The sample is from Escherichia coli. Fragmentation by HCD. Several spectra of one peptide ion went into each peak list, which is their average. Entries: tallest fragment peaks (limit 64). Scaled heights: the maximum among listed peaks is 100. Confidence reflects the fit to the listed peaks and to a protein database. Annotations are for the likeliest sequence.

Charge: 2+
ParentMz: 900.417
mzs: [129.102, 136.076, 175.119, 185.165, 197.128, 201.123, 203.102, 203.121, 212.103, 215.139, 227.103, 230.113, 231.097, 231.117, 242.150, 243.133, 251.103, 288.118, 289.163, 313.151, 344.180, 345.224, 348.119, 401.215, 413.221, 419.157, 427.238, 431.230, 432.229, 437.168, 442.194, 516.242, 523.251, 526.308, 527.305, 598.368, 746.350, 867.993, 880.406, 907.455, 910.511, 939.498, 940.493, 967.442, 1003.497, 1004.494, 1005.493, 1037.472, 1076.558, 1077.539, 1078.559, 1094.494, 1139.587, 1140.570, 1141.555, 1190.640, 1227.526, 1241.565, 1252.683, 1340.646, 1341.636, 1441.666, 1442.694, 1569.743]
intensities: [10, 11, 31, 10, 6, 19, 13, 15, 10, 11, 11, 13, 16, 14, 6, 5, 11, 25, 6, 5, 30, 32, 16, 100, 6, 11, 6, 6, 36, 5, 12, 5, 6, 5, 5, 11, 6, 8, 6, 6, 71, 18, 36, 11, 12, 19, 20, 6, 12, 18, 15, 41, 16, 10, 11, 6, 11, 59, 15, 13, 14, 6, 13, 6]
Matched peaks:
- 175.119: y1
- 401.215: y3
- 516.242: y4
- 746.350: y6
- 1037.472: y8
- 1094.494: y9
- 1241.565: y10
- 1340.646: y11
- 1441.666: y12
- 1569.743: y14
- 231.097: b2
- 288.118: b3
- 442.194: b5-H2O
- 203.102: a2
- 212.103: int. GAT-H2O
- 230.113: int. GAT
- 136.076: Y immonium
- 1341.636: y11 M+1
Matches:
#1 TEGATVFGYQVMDPER (tentative)
#2 TQ(deam)GATVFGYQVMDPER (speculative)